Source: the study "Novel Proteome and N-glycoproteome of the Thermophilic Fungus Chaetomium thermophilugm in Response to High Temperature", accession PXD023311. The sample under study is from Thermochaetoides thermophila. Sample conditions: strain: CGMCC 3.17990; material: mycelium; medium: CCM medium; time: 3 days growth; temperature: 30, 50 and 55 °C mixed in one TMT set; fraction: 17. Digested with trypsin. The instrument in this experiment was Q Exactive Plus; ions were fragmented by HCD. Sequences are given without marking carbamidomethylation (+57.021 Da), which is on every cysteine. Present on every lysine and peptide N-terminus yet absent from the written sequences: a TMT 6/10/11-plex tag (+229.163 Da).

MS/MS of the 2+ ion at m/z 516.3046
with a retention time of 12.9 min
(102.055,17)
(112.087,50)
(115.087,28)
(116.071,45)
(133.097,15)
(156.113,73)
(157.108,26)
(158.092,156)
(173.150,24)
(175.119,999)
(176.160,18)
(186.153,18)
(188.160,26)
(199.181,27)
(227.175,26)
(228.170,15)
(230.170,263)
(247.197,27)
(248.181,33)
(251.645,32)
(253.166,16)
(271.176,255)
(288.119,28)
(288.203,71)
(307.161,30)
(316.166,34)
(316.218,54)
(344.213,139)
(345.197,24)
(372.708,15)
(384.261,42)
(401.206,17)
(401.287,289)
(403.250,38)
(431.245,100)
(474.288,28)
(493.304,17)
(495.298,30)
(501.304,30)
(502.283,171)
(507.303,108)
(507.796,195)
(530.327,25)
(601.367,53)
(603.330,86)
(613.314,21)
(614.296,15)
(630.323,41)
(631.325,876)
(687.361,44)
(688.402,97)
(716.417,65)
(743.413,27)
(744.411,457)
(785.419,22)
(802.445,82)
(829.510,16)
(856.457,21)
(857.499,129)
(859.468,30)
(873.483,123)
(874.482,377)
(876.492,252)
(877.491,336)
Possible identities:
1. NSAEILR (confident)
Precursor error: -2.7 ppm; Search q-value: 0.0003; Protein: Putative mitochondrial peroxiredoxin prx1 protein (CTHT_0047710, G0SAT5); Location: 160-166; Taxon: Chaetomium thermophilum
Matched peaks:
  175.119 y1
  631.325 b4
  744.411 b5
  401.287 y3
  230.170 tag ion
  271.176 y2-NH3
  507.796 prec-NH3^2
  502.283 b3
  158.092 y1-NH3
  344.213 b1
  857.499 b6
  507.303 prec-H2O^2
  431.245 b2
  688.402 y6
  603.330 a4
  288.203 y2
  716.417 a5
  316.218 a1
  601.367 y5
  112.087 immonium R-NH3
  384.261 y3-NH3
  403.250 a2
  474.288 a3
  288.119 int(SAE)
  199.181 int(IL-CO)
  157.108 y1-H2O
  227.175 int(IL)
  530.327 y4
  613.314 b4-H2O
  401.206 int(SAEI)
  102.055 immonium E
  614.296 b4-NH3